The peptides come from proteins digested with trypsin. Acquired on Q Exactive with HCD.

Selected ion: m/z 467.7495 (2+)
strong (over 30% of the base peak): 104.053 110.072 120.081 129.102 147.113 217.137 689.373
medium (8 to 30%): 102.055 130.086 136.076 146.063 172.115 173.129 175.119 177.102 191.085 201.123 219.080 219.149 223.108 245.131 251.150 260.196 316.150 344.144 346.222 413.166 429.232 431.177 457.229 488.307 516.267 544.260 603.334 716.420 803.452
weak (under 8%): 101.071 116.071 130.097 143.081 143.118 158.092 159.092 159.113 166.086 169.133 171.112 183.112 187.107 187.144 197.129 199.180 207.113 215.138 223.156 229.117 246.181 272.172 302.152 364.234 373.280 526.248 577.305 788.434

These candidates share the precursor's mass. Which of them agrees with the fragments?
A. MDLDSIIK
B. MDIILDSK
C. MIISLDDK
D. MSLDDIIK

It is D, MSLDDIIK. For the b and y ions, the match counts are 4 for A, 2 for B, 3 for C and 8 for D.

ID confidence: 99%
Peak assignments: 104.053 -> M immonium, 129.102 -> y1-H2O, 130.086 -> y1-NH3, 147.113 -> y1, 191.085 -> a2, 219.080 -> b2, 260.196 -> y2, 316.150 -> internal-SLD, 344.144 -> internal-LDD, 373.280 -> y3, 431.177 -> internal-SLDD, 457.229 -> internal-LDDI, 488.307 -> y4, 603.334 -> y5, 716.420 -> y6, 803.452 -> y7